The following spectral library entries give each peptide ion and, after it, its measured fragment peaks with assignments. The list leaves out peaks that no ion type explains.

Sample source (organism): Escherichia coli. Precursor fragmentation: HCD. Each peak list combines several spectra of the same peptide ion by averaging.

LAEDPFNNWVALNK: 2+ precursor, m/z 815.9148
120.080 35 imm F
129.101 48 y_1-H2O+
130.085 15 y_1-NH3+
147.111 28 y_1+
157.132 79 a_2+
185.126 100 b_2+
201.085 18 AE internal
217.131 23 PF-CO internal
244.127 27 y_2-NH3+
245.075 21 ED internal
245.126 20 PF internal
261.153 52 y_2+
314.169 20 b_3+
316.111 33 AED internal
359.168 27 PFN internal
374.237 25 y_3+
429.196 22 b_4+
445.272 73 y_4+
473.208 16 PFNN internal
544.342 26 y_5+
593.294 15 y_10-NH3++
601.815 41 y_10++
659.287 18 PFNNW internal
758.352 23 PFNNWV internal
844.460 19 y_7+
958.500 36 y_8+
1105.566 21 y_9+
1202.618 72 y_10+
1317.640 22 y_11+
Match probability: 0.99

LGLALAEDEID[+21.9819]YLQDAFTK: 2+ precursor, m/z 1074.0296
101.071 11 imm Q
120.081 56 imm F
129.102 46 y_1-H2O+
130.086 28 y_1-NH3+
136.076 31 imm Y
143.118 16 a_2+
147.113 51 y_1+
171.113 44 b_2+
230.150 15 y_2-H2O+
244.093 13 QD internal
248.161 64 y_2+
249.124 9 FT internal
284.197 100 b_3+
315.131 9 QDA internal
327.239 41 a_4+
355.234 65 b_4+
395.229 27 y_3+
466.266 21 y_4+
581.294 11 y_5+
805.405 21 y_7-NH3+
1122.515 13 y_9+
1162.560 52 b_11+
1235.600 14 y_10+
1325.631 15 b_12+
1364.636 21 y_11+
1410.723 13 a_13+
1438.715 10 b_13+
1479.662 20 y_12+
1608.707 24 y_13+
1609.730 22 y_13+ iso1
1664.771 10 b_15-NH3+
1679.740 45 y_14+
1681.784 41 b_15+
1792.830 17 y_15+
Match probability: 0.99

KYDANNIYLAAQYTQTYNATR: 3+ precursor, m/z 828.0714
101.072 13 imm Q
136.076 92 imm Y
175.120 10 y_1+
185.129 12 LA internal
200.104 13 AQ internal
276.168 10 y_2+
410.209 13 b_7++
491.736 11 b_8++
548.282 15 b_9++
624.314 47 y_5+
706.319 18 b_6+
725.356 70 y_6+
819.430 62 b_7+
853.427 58 y_7+
954.466 100 y_8+
982.464 65 b_8+
1095.560 18 b_9+
1117.533 69 y_9+
1166.608 16 b_10+
1227.604 33 y_10-H2O+
1245.595 37 y_10+
1298.640 12 y_11-H2O+
1316.643 15 y_11+
Match probability: 0.99